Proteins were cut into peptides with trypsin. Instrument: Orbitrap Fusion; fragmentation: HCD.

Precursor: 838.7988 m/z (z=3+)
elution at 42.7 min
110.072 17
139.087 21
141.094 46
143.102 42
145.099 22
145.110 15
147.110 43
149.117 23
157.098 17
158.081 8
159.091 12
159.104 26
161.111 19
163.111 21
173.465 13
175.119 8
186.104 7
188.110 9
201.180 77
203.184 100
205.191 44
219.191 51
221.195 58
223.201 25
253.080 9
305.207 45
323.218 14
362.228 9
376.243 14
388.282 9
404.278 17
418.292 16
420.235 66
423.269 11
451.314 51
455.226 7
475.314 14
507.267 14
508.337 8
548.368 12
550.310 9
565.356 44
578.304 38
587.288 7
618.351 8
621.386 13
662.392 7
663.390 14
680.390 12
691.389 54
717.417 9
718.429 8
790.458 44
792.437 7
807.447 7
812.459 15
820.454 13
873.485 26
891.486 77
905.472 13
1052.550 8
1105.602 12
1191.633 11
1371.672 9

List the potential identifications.
(+304.21)-DSALVTWNK(+304.21)PNDGGK(+304.21) [99%]

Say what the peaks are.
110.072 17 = ?
139.087 21 = ?
141.094 46 = ?
143.102 42 = ?
145.099 22 = ?
145.110 15 = ?
147.110 43 = ?
149.117 23 = ?
157.098 17 = ?
158.081 8 = ?
159.091 12 = imm W
159.104 26 = ?
161.111 19 = ?
163.111 21 = ?
173.465 13 = ?
175.119 8 = ?
186.104 7 = ?
188.110 9 = ?
201.180 77 = ?
203.184 100 = ?
205.191 44 = ?
219.191 51 = ?
221.195 58 = ?
223.201 25 = ?
253.080 9 = ?
305.207 45 = ?
323.218 14 = ?
362.228 9 = ?
376.243 14 = ?
388.282 9 = ?
404.278 17 = ?
418.292 16 = ?
420.235 66 = b1+
423.269 11 = ?
451.314 51 = y1+
455.226 7 = ?
475.314 14 = ?
507.267 14 = b2+
508.337 8 = y2+
548.368 12 = ?
550.310 9 = a3+
565.356 44 = y3+
578.304 38 = b3+
587.288 7 = ?
618.351 8 = ?
621.386 13 = ?
662.392 7 = y7++
663.390 14 = a4+
680.390 12 = y4+
691.389 54 = b4+
717.417 9 = ?
718.429 8 = ?
790.458 44 = b5+
792.437 7 = ?
807.447 7 = ?
812.459 15 = b9++
820.454 13 = ?
873.485 26 = b6-H2O+
891.486 77 = y6+
905.472 13 = ?
1052.550 8 = ?
1105.602 12 = ?
1191.633 11 = b8+
1371.672 9 = ?

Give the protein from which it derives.
Titin (A0A480SN35), residues 11801 to 11815; the same sequence is also encoded elsewhere (other genes: 19).

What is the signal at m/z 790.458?
The peak at m/z 790.458 comes from b5+, that is, the first 5 residues (DSALV), charge 1+.